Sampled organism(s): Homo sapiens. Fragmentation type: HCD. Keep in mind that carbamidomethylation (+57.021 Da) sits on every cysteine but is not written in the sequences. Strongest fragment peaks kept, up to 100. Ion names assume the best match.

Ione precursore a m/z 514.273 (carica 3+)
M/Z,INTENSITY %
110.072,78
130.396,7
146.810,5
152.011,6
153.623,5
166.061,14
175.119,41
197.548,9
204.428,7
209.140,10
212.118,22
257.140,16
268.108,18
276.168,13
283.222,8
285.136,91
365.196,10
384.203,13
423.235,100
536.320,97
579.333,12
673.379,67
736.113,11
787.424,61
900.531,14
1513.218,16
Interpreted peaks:
Imm-H	110.072
y1	175.119
y3²⁺	212.118
a2	257.140
y2	276.168
b2	285.136
internal-LNH	365.196
b3	384.203
y3	423.235
y4	536.320
y5	673.379
y6	787.424
Peptide candidates:
#1 FHVEGALNHIFTR | 0.99
Formula: C71H105N21O18
Bonds covered: 8 of 12
Observed mass: 1539.797 Da
Order taken from the database: F1-H2, E4-L7